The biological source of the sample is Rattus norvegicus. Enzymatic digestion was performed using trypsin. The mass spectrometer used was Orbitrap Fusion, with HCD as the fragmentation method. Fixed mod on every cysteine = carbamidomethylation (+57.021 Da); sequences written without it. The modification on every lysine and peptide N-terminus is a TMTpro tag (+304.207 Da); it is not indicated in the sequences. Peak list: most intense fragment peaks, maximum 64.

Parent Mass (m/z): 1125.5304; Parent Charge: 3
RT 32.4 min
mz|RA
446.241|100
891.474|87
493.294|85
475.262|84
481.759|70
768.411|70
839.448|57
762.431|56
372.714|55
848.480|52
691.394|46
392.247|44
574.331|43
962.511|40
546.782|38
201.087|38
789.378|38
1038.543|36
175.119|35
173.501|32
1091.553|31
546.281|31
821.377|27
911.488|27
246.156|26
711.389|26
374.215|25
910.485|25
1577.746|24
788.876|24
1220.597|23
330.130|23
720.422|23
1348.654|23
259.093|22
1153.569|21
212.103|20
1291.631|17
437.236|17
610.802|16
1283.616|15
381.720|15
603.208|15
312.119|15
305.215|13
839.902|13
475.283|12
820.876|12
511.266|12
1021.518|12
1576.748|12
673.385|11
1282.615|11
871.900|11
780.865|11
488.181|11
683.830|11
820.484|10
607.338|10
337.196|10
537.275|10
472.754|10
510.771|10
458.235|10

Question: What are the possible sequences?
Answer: STPTAEAEEAGIGDTPNM[Oxidation]EDQAAGHVTQAR
Est. probability: 99%

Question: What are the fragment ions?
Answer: 175.119 (y1) | 246.156 (y2) | 374.215 (y3) | 475.262 (y4) | 574.331 (y5) | 711.389 (y6) | 768.411 (y7) | 839.448 (y8) | 910.485 (y9) | 1038.543 (y10) | 1153.569 (y11) | 1282.615 (y12) | 820.876 (y15++) | 392.247 (b1) | 493.294 (b2) | 691.394 (b4) | 762.431 (b5) | 891.474 (b6) | 962.511 (b7) | 1091.553 (b8) | 1220.597 (b9) | 1291.631 (b10) | 1348.654 (b11) | 458.235 (y4-NH3) | 1021.518 (y10-NH3) | 510.771 (y10-H2O++) | 511.266 (y10-NH3++) | 1576.748 (y15-CH4SO) | 788.876 (y15-CH4SO++) | 475.283 (b2-H2O) | 673.385 (b4-H2O) | 201.087 (internal AE) | 212.103 (internal PN) | 259.093 (internal EE) | 312.119 (internal EAE-H2O) | 330.130 (internal EAE) | 488.181 (internal PNM[Oxidation]E) | 603.208 (internal PNM[Oxidation]ED) | 305.215 (cleaved tag) | 789.378 (y15-CH4SO++ isotope) | 911.488 (y9 isotope) | 1283.616 (y12 isotope)

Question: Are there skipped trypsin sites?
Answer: No.